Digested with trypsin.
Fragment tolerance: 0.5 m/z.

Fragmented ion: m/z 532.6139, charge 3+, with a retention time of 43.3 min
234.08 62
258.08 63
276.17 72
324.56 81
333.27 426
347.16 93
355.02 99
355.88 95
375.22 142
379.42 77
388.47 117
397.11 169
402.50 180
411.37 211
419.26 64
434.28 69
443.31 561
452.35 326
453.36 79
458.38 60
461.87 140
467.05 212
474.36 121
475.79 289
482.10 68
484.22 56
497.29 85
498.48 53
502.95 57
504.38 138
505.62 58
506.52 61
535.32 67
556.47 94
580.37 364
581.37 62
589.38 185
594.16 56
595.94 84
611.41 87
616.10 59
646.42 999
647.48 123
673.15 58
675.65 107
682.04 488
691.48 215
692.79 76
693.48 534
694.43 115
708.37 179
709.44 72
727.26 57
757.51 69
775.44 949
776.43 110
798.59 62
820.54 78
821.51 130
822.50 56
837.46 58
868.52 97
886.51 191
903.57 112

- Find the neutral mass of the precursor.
  Evaluating 3 × (m/z − 1.00728) gives 1594.820 Da.

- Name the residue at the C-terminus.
  Lysine (K)

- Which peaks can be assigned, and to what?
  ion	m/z
y2 +EK	276.17
y3 +V	375.22
y4 +V	474.36
y5 +D	589.38
y6 +G	646.42
y7 +E	775.44
y7^2	388.47
y8 +Q	903.57
y8^2	452.35
y12^2	691.48
b5	580.37
b6 +L	693.48
b6^2	347.16
b7 +Q	821.51
b7^2	411.37
b8^2 +E	475.79
b9^2 +G	504.38
b11^2 +DV	611.41
y8-NH3	886.51
y8-H2O^2	443.31
y10-H2O^2	556.47
b7-H2O^2	402.50
b5+i	581.37
y6+i	647.48
b6+i	694.43
y7+i	776.43
b7+i	822.50

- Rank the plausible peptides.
  LTHDLLQEGDVVEK
Certainty: very high, 99%

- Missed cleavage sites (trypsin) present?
  No site was missed.

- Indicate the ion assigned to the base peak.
  The signal at m/z 646.42 is annotated y6: the last 6 residues (GDVVEK), charge 1+.

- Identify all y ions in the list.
  y2, y3, y4, y5, y6, y7, y8 and y12.